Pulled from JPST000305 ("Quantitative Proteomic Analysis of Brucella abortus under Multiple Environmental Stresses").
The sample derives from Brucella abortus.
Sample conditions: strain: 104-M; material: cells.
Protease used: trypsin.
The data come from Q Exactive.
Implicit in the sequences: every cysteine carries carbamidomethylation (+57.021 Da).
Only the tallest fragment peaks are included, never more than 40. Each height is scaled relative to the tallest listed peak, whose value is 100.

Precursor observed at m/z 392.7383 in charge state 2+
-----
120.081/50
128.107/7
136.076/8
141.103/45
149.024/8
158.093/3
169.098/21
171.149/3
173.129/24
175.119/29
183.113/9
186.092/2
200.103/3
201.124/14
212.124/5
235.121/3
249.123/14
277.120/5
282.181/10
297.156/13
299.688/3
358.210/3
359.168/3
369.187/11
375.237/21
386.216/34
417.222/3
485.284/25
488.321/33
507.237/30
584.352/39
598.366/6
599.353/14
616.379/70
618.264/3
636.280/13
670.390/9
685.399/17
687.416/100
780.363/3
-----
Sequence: VTVVPNR (confidence 95%)
PTMs: none; Explained intensity: 30%; Bond coverage: 5 of 6; Measured neutral mass: 783.462 Da
Peak assignments:
ion	m/z
y1-NH3	158.093
a2	173.129
y1	175.119
b2-H2O	183.113
b2	201.124
b3-H2O	282.181
y3-NH3	369.187
y3	386.216
y4	485.284
y5	584.352
y6	685.399
Looks chimeric with: PAQITVR, charge 2, m/z 392.74; its peaks: b2 169.098, b3 297.156, y3 375.237, y4 488.321, y5 616.379, y6 687.416